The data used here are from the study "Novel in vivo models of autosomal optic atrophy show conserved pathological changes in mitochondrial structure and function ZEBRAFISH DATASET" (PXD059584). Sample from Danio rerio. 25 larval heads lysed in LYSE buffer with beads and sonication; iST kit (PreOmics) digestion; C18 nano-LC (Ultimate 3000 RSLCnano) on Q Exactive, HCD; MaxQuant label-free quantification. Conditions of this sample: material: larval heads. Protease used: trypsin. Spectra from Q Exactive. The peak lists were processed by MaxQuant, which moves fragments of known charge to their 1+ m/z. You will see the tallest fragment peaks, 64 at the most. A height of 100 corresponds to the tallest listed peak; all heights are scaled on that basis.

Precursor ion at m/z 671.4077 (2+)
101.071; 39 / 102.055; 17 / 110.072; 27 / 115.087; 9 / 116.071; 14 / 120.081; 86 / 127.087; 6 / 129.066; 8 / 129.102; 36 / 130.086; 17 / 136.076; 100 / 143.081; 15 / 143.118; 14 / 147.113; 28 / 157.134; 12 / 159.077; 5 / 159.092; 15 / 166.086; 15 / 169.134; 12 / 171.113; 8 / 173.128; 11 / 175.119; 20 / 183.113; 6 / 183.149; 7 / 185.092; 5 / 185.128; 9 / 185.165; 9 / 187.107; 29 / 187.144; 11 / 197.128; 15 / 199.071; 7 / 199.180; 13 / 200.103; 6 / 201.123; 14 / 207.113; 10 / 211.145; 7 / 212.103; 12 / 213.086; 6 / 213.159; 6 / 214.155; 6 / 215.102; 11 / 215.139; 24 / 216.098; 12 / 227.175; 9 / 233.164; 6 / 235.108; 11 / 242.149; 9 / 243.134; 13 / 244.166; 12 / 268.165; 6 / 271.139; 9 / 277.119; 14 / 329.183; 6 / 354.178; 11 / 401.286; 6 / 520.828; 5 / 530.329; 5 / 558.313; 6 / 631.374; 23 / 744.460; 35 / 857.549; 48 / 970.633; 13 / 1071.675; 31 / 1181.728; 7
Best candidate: AAQTLLLTELIR
Confidence in the match: 99%
Theoretical neutral mass: 1340.8028 Da; Precursor error: -1.4 ppm; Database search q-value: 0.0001; Measured neutral mass: 1340.801 Da; Order taken from the database: none
Explained peaks: Q immonium 101.071, E immonium 102.055, a2 115.087, b2 143.081, y1 175.119, b3 271.139, b4-H2O 354.178, y3 401.286, y4 530.329, y5 631.374, y6 744.460, y7 857.549, y8 970.633, y9 1071.675, y10-H2O 1181.728